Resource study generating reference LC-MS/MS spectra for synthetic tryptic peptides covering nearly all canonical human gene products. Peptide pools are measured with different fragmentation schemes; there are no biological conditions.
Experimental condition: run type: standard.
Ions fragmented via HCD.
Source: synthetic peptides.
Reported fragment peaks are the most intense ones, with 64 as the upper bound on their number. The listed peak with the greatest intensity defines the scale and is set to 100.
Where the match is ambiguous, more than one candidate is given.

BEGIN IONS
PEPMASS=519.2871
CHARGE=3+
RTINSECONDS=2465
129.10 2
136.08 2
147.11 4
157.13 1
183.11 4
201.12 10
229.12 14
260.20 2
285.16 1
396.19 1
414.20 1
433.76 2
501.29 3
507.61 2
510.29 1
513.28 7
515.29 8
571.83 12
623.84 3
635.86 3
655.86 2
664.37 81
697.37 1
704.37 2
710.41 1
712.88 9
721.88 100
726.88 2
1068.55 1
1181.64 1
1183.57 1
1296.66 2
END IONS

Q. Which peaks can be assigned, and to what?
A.
147.11 → y1 +K
260.20 → y2 +I
510.29 → y4 +SY
710.41 → y6 +LS
433.76 → y7²⁺ +R
515.29 → y8²⁺ +Y
571.83 → y9²⁺ +L
635.86 → y10²⁺ +Q
664.37 → y11²⁺ +G
721.88 → y12²⁺ +D
229.12 → b2 +LD
414.20 → b4 +GQ
1296.66 → b11
129.10 → y1-H2O
655.86 → y11-NH3²⁺
712.88 → y12-H2O²⁺
396.19 → b4-H2O
201.12 → a2
513.28 → precursor-H2O³⁺
136.08 → immonium Y

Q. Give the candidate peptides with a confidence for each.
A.
#1 LDGQLYRLSSYIK (confident, 99%)

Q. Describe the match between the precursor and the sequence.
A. That is an error of -0.7 ppm, since the calculated m/z is 519.2875.

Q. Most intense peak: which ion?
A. Peak m/z 721.88 -> y12²⁺: the last 12 residues (DGQLYRLSSYIK), charge 2+.

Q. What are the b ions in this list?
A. b2, b4 and b11.

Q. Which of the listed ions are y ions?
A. y1, y2, y4, y6, y7, y8, y9, y10, y11 and y12.